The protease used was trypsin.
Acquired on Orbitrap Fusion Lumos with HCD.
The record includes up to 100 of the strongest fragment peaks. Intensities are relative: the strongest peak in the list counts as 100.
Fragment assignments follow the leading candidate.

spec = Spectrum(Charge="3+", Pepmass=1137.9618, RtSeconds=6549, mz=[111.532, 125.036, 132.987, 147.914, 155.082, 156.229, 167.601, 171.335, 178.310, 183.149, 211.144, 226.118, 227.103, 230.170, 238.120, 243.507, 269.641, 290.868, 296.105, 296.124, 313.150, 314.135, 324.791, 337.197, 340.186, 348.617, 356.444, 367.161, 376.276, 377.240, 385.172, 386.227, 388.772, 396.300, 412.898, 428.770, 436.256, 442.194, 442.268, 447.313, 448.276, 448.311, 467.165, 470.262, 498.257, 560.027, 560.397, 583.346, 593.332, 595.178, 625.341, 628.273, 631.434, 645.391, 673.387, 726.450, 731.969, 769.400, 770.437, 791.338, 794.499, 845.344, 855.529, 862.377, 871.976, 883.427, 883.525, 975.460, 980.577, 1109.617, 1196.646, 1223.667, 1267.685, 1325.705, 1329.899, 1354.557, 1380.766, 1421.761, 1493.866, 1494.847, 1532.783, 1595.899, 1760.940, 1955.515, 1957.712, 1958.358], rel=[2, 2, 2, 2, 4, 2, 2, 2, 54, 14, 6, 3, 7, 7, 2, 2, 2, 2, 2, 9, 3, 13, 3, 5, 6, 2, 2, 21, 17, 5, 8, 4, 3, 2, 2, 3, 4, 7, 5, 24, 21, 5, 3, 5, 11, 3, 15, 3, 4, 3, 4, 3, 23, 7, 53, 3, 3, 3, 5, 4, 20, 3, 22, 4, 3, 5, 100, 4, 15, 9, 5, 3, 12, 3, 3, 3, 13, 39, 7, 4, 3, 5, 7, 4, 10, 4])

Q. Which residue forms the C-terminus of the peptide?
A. Lysine, K.

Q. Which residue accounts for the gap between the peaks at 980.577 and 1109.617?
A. Difference 129.040, in line with glutamate (E) (residue mass 129.043).

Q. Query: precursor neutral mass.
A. Subtract 1.00728 from the m/z and multiply the result by 3: 3410.864 Da.

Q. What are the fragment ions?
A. 155.08 internal GP; 183.15 internal PI-CO; 211.14 internal PI; 226.12 internal PQ; 227.10 internal PE; 230.17 whole tag; 296.12 internal PES-H2O; 313.15 internal PTN; 314.14 internal PES; 340.19 internal IPE; 376.28 y1; 377.24 b1; 385.17 internal PESA; 436.26 internal PQPI; 442.19 internal EPTN; 447.31 y2; 448.28 b2; 498.26 internal PESAL; 560.40 y3; 628.27 internal PTNEW; 631.43 y4; 645.39 a4; 673.39 b4; 770.44 b5; 791.34 internal PTNEWY; 794.50 y5; 855.53 a6; 871.98 y13-H2O++; 883.53 b6; 980.58 b7; 1109.62 b8; 1196.65 b9; 1223.67 y8; 1267.69 b10; 1380.77 b11; 1421.76 y10; 1493.87 b12; 1532.78 y11-H2O; 1760.94 y13

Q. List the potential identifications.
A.
1. (+229.16)-FAPQPIPESALLTGPLEPTNEWYAIAK(+229.16): 99%

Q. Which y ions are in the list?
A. y1, y2, y3, y4, y5, y8, y10 and y13.

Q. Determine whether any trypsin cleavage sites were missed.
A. It has none.

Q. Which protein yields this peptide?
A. Putative GDP-L-fucose synthase 2 (GER2, Q9LMU0), residues 130 to 156; number of other genes with the same peptide: 4.